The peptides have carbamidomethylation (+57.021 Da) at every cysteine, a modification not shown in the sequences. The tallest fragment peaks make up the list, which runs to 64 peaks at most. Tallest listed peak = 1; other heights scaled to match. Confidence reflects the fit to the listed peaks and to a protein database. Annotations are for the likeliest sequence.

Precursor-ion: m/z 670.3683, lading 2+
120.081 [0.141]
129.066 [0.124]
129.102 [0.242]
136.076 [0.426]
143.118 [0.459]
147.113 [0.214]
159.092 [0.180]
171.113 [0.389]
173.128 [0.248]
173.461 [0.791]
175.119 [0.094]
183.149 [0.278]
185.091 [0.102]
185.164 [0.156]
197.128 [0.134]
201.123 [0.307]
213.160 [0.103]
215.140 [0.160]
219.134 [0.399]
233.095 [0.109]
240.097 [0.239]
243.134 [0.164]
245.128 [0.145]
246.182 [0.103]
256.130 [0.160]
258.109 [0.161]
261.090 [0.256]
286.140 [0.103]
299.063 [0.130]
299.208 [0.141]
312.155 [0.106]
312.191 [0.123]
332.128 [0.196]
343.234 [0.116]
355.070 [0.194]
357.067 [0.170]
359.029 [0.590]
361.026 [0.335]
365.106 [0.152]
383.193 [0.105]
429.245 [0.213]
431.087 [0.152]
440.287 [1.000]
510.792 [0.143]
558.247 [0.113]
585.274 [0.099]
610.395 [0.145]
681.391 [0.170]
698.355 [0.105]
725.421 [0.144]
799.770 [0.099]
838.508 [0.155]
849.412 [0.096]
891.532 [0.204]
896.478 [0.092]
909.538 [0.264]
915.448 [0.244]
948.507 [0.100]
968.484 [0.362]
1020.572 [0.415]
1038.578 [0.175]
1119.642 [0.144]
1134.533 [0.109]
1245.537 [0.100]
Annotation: 129.102 y1-18; 143.118 a2; 147.113 y1; 171.113 b2; 246.182 y2; 286.140 internal-LDG; 332.128 internal-MEA; 343.234 y3; 383.193 internal-DGLP; 440.287 y4; 510.792 y10-18(2+); 610.395 y6; 725.421 y7; 838.508 y8; 891.532 y9-18; 909.538 y9; 1020.572 y10-18; 1038.578 y10
What it could be:
1. AVMEALDGLPPVK (99%)
Formula: C60H102N14O18S; Monoisotopic mass: 1338.7217 Da; Cleavages seen: 10 of 12; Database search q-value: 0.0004; Stretches of unproven order: A1-V2, G8-L9

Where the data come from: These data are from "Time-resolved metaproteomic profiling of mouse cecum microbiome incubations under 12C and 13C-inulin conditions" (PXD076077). Digestion: trypsin. MS2 spectra: HCD, acquired on Orbitrap Fusion.